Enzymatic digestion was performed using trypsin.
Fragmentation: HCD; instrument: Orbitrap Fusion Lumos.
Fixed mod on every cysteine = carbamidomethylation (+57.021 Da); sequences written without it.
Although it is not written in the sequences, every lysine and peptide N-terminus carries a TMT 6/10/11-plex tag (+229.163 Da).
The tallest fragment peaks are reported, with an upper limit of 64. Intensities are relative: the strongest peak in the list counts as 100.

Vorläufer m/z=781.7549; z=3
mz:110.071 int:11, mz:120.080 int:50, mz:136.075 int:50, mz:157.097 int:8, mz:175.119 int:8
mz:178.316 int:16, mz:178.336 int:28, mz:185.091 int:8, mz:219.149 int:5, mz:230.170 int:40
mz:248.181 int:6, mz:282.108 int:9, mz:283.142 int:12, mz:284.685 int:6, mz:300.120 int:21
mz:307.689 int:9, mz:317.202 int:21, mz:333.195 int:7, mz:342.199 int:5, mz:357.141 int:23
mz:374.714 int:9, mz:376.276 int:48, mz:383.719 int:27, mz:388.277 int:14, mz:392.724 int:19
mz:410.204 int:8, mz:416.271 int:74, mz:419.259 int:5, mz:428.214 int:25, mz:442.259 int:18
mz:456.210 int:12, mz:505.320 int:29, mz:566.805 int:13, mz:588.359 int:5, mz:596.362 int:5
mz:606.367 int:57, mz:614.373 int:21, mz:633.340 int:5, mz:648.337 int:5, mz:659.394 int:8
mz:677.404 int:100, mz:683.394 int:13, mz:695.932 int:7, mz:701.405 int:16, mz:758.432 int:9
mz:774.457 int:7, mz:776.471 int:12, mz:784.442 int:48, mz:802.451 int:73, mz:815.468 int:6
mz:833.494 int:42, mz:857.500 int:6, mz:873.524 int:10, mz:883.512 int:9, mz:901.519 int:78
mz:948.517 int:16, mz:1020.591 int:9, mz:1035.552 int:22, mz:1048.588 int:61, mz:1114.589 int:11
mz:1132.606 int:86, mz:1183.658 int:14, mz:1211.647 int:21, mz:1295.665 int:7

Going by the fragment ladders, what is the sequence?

Precursor m/z 781.7549, charge 3+, neutral mass 2342.243 Da.

y series (read from the C-terminus; start 19.018, water plus a proton):
y1 376.276: +357.258 = K(+229.16)
y2 505.320: +129.044 = E
y3 606.367: +101.047 = T
y4 677.404: +71.037 = A
y5 776.471: +99.067 = V
y6 833.494: +57.023 = G
y7 948.517: +115.023 = D
y8 1035.552: +87.035 = S
y9 1132.606: +97.054 = P
y10 1295.665: +163.059 = Y
MH+ - last y ion: 1047.59 = an open gap

In the b series, reading runs from the N-terminus and begins at a proton (1.007):
b1 317.202: +316.195 = S with the terminal +229.16
b2 416.271: +99.069 = V
b4 614.373: +198.102 = possibly P + T (order not shown)
b5 701.405: +87.032 = S
b6 802.451: +101.046 = T
b7 901.519: +99.068 = V
b8 1048.588: +147.069 = F
b9 1211.647: +163.059 = Y

Partial sequence: SV[198.102]STVFYPSDGVATEK.

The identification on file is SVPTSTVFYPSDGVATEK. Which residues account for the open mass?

198.102: PT, 198.100 by calculation
The whole peptide comes to 2342.241 Da, against 2342.243 measured.

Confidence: secure
Interpreted peaks: [(376.276, "y1"), (505.320, "y2"), (606.367, "y3"), (677.404, "y4"), (776.471, "y5"), (833.494, "y6"), (948.517, "y7"), (1035.552, "y8"), (1132.606, "y9"), (566.805, "y9++"), (1295.665, "y10"), (648.337, "y10++"), (317.202, "b1"), (416.271, "b2"), (614.373, "b4"), (701.405, "b5"), (802.451, "b6"), (901.519, "b7"), (1048.588, "b8"), (1211.647, "b9"), (588.359, "y3-H2O"), (659.394, "y4-H2O"), (1114.589, "y9-H2O"), (596.362, "b4-H2O"), (683.394, "b5-H2O"), (784.442, "b6-H2O"), (883.512, "b7-H2O"), (388.277, "a2"), (774.457, "a6"), (873.524, "a7"), (1020.591, "a8"), (1183.658, "a9"), (157.097, "GV internal"), (185.091, "PS internal"), (282.108, "PSD-H2O internal"), (300.120, "PSD internal"), (357.141, "PSDG internal"), (410.204, "VFY internal"), (456.210, "PSDGV internal"), (120.080, "F immonium"), (136.075, "Y immonium"), (230.170, "tag ion")]